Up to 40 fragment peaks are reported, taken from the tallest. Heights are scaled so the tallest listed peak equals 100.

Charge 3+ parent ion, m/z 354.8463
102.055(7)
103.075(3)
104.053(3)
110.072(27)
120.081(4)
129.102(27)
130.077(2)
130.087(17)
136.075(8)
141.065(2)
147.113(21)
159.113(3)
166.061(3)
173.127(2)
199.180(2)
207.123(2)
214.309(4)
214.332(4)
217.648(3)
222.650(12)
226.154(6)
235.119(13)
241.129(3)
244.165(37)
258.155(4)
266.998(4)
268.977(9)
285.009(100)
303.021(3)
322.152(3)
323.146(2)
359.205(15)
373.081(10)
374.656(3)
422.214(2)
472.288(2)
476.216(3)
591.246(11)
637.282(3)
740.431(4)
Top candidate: TRTLDCEPK (secure)
Molecular formula: C43H75N13O16S; Error: -0.4 ppm; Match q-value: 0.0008; Organism: Mus musculus; Precursor neutral mass: 1061.517 Da
Marked peaks:
mz,ion
102.055,immonium E
129.102,y1-H2O+
130.087,y1-NH3+
147.113,y1+
226.154,y2-H2O+
241.129,b2-NH3+
244.165,y2+
258.155,b2+
359.205,b3+
472.288,b4+
476.216,y4+
591.246,y5+

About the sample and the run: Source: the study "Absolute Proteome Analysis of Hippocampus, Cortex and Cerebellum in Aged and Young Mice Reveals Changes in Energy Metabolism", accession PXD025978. The sample was obtained from Mus musculus. Experimental condition: strain: C57BL/10J; extract: SDS lysate, MED FASP LysC and trypsin digest. Proteins were subjected to digestion with trypsin. Which instrument and fragmentation? Q Exactive HF and HCD.